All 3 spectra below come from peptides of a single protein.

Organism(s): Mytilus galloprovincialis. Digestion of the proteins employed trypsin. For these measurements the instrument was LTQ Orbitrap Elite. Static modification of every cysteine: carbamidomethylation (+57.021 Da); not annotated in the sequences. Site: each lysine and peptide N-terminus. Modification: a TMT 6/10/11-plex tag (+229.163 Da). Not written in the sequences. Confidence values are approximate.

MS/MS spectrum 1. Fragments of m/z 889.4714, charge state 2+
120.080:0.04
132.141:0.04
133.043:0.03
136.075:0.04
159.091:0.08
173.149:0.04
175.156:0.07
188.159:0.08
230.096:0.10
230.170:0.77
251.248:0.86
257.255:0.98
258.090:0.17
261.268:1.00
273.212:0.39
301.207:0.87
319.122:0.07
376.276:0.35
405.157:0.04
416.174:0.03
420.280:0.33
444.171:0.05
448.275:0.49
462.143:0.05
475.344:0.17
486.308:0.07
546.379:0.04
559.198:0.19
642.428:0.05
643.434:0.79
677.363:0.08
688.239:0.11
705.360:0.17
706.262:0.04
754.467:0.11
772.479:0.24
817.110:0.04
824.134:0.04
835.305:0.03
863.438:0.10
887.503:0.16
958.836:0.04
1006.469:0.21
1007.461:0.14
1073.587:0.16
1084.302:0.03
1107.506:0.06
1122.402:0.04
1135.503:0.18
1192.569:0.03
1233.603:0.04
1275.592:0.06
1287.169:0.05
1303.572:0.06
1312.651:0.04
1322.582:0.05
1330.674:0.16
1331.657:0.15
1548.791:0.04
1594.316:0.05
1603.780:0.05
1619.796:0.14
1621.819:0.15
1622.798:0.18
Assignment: AFPCWDEPAVK
Confidence: 0.99
Lower-ranked matches: none close
Peak labels:
120.080:0.04 "imm F"
132.141:0.04 "n/a"
133.043:0.03 "imm C(cam)"
136.075:0.04 "n/a"
159.091:0.08 "imm W"
173.149:0.04 "n/a"
175.156:0.07 "n/a"
188.159:0.08 "n/a"
230.096:0.10 "int. PC-CO"
230.170:0.77 "tag ion"
251.248:0.86 "n/a"
257.255:0.98 "n/a"
258.090:0.17 "int. PC"
261.268:1.00 "n/a"
273.212:0.39 "a1"
301.207:0.87 "b1"
319.122:0.07 "n/a"
376.276:0.35 "y1"
405.157:0.04 "int. FPC"
416.174:0.03 "n/a"
420.280:0.33 "a2"
444.171:0.05 "int. PCW"
448.275:0.49 "b2"
462.143:0.05 "int. CWD"
475.344:0.17 "y2"
486.308:0.07 "n/a"
546.379:0.04 "y3"
559.198:0.19 "int. PCWD"
642.428:0.05 "n/a"
643.434:0.79 "y4"
677.363:0.08 "a4"
688.239:0.11 "int. PCWDE"
705.360:0.17 "b4"
706.262:0.04 "n/a"
754.467:0.11 "y5-H2O"
772.479:0.24 "y5"
817.110:0.04 "n/a"
824.134:0.04 "n/a"
835.305:0.03 "n/a"
863.438:0.10 "n/a"
887.503:0.16 "y6"
958.836:0.04 "n/a"
1006.469:0.21 "b6"
1007.461:0.14 "n/a"
1073.587:0.16 "y7"
1084.302:0.03 "n/a"
1107.506:0.06 "a7"
1122.402:0.04 "n/a"
1135.503:0.18 "b7"
1192.569:0.03 "n/a"
1233.603:0.04 "y8"
1275.592:0.06 "n/a"
1287.169:0.05 "n/a"
1303.572:0.06 "b9"
1312.651:0.04 "y9-H2O"
1322.582:0.05 "n/a"
1330.674:0.16 "y9"
1331.657:0.15 "n/a"
1548.791:0.04 "n/a"
1594.316:0.05 "n/a"
1603.780:0.05 "n/a"
1619.796:0.14 "n/a"
1621.819:0.15 "n/a"
1622.798:0.18 "n/a"

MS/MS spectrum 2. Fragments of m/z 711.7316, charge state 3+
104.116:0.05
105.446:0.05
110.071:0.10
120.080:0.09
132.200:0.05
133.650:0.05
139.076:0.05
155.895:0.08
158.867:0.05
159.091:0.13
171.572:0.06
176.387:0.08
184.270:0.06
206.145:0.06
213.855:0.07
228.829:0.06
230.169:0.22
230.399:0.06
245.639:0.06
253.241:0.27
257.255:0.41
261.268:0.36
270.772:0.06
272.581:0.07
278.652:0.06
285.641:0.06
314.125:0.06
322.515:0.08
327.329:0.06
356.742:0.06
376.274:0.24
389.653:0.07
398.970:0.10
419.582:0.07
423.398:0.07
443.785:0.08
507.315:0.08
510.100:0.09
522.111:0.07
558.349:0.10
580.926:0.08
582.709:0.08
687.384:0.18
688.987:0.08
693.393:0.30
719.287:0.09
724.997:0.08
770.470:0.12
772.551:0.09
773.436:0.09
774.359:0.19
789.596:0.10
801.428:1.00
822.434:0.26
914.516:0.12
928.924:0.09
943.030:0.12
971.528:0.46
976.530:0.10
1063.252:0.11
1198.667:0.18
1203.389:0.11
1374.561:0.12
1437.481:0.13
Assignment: QSLENIGLNIEWMK
Confidence: 0.99
Lower-ranked matches: none close
Peak labels:
104.116:0.05 "n/a"
105.446:0.05 "n/a"
110.071:0.10 "n/a"
120.080:0.09 "n/a"
132.200:0.05 "n/a"
133.650:0.05 "n/a"
139.076:0.05 "n/a"
155.895:0.08 "n/a"
158.867:0.05 "n/a"
159.091:0.13 "imm W"
171.572:0.06 "n/a"
176.387:0.08 "n/a"
184.270:0.06 "n/a"
206.145:0.06 "n/a"
213.855:0.07 "n/a"
228.829:0.06 "n/a"
230.169:0.22 "tag ion"
230.399:0.06 "n/a"
245.639:0.06 "n/a"
253.241:0.27 "n/a"
257.255:0.41 "n/a"
261.268:0.36 "n/a"
270.772:0.06 "n/a"
272.581:0.07 "n/a"
278.652:0.06 "n/a"
285.641:0.06 "n/a"
314.125:0.06 "n/a"
322.515:0.08 "n/a"
327.329:0.06 "n/a"
356.742:0.06 "n/a"
376.274:0.24 "y1"
389.653:0.07 "n/a"
398.970:0.10 "n/a"
419.582:0.07 "n/a"
423.398:0.07 "n/a"
443.785:0.08 "n/a"
507.315:0.08 "y2"
510.100:0.09 "n/a"
522.111:0.07 "n/a"
558.349:0.10 "b3"
580.926:0.08 "n/a"
582.709:0.08 "n/a"
687.384:0.18 "b4"
688.987:0.08 "n/a"
693.393:0.30 "y3"
719.287:0.09 "n/a"
724.997:0.08 "n/a"
770.470:0.12 "n/a"
772.551:0.09 "n/a"
773.436:0.09 "a5"
774.359:0.19 "n/a"
789.596:0.10 "n/a"
801.428:1.00 "b5"
822.434:0.26 "y4"
914.516:0.12 "b6"
928.924:0.09 "n/a"
943.030:0.12 "n/a"
971.528:0.46 "b7"
976.530:0.10 "n/a"
1063.252:0.11 "n/a"
1198.667:0.18 "b9"
1203.389:0.11 "n/a"
1374.561:0.12 "n/a"
1437.481:0.13 "n/a"

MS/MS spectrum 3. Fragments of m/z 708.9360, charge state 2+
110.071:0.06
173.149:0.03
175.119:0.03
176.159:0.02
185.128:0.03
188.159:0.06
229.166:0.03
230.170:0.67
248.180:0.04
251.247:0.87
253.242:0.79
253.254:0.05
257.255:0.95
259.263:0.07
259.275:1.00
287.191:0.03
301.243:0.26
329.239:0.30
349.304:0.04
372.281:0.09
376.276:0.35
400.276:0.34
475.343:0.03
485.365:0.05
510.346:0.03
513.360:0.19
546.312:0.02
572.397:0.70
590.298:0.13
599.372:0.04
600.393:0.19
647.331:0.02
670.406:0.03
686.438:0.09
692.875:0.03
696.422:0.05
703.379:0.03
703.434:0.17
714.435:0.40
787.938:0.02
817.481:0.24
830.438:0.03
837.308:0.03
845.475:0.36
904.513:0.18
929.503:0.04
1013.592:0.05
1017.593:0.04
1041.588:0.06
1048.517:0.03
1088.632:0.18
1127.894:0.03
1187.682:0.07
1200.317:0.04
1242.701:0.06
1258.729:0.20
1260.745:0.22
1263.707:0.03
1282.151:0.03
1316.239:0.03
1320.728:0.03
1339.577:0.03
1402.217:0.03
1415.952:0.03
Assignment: VALSNMPVK
Confidence: 0.99
Lower-ranked matches: none close
Peak labels:
110.071:0.06 "n/a"
173.149:0.03 "n/a"
175.119:0.03 "n/a"
176.159:0.02 "n/a"
185.128:0.03 "int. AL"
188.159:0.06 "n/a"
229.166:0.03 "n/a"
230.170:0.67 "tag ion"
248.180:0.04 "n/a"
251.247:0.87 "n/a"
253.242:0.79 "n/a"
253.254:0.05 "n/a"
257.255:0.95 "n/a"
259.263:0.07 "n/a"
259.275:1.00 "n/a"
287.191:0.03 "n/a"
301.243:0.26 "a1"
329.239:0.30 "b1"
349.304:0.04 "n/a"
372.281:0.09 "a2"
376.276:0.35 "y1"
400.276:0.34 "b2"
475.343:0.03 "y2"
485.365:0.05 "a3"
510.346:0.03 "n/a"
513.360:0.19 "b3"
546.312:0.02 "n/a"
572.397:0.70 "y3"
590.298:0.13 "n/a"
599.372:0.04 "n/a"
600.393:0.19 "b4"
647.331:0.02 "n/a"
670.406:0.03 "n/a"
686.438:0.09 "a5"
692.875:0.03 "n/a"
696.422:0.05 "b5-H2O"
703.379:0.03 "n/a"
703.434:0.17 "y4"
714.435:0.40 "b5"
787.938:0.02 "n/a"
817.481:0.24 "y5"
830.438:0.03 "n/a"
837.308:0.03 "n/a"
845.475:0.36 "b6"
904.513:0.18 "y6"
929.503:0.04 "n/a"
1013.592:0.05 "n/a"
1017.593:0.04 "y7"
1041.588:0.06 "b8"
1048.517:0.03 "n/a"
1088.632:0.18 "y8"
1127.894:0.03 "n/a"
1187.682:0.07 "n/a"
1200.317:0.04 "n/a"
1242.701:0.06 "n/a"
1258.729:0.20 "n/a"
1260.745:0.22 "n/a"
1263.707:0.03 "n/a"
1282.151:0.03 "n/a"
1316.239:0.03 "n/a"
1320.728:0.03 "n/a"
1339.577:0.03 "n/a"
1402.217:0.03 "n/a"
1415.952:0.03 "n/a"

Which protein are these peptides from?
Aminopeptidase (MGAL_10B019629, A0A8B6D196).

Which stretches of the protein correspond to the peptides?
AFPCWDEPAVK (214-224), VALSNMPVK (238-246), QSLENIGLNIEWMK (911-924).

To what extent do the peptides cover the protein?
4% (34 of 939 residues).